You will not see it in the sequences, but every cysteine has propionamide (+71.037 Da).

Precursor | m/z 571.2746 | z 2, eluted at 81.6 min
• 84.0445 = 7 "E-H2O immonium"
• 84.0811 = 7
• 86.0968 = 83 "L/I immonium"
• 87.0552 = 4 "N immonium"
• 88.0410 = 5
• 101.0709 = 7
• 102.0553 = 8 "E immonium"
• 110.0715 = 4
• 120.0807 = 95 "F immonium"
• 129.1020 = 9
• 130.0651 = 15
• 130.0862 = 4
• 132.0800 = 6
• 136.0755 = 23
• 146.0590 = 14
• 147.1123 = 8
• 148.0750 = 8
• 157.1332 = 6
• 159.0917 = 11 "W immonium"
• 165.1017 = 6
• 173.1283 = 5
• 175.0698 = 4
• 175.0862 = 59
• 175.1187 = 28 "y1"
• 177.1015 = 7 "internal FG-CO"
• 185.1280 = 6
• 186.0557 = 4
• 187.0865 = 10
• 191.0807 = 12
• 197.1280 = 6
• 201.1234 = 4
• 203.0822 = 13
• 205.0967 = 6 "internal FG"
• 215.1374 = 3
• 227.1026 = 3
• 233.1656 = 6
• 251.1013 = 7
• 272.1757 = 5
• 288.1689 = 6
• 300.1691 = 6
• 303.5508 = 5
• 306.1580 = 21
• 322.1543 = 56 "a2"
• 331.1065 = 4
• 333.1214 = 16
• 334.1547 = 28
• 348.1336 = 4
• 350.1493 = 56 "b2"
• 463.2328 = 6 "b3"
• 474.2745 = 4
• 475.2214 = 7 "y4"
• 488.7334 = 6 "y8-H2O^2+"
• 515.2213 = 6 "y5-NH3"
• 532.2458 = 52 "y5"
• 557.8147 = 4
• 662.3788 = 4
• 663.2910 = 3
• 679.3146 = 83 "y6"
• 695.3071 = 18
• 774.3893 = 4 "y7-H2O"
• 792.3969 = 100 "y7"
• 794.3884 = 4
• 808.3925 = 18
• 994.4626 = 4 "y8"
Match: FW(+15.99)LFGGNER
Certainty: 75%
Other candidates: another sequence or form (25%)
Measured neutral mass: 1140.535 Da

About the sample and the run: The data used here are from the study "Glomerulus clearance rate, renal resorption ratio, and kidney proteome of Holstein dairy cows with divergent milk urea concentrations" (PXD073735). Sample species: Bos taurus. Conditions of this sample: strain: German Holstein; material: kidney cortex and medulla; medium: total mixed ration, 15% crude protein. The proteins underwent trypsin digestion. What were the spectra measured on? Q Exactive HF.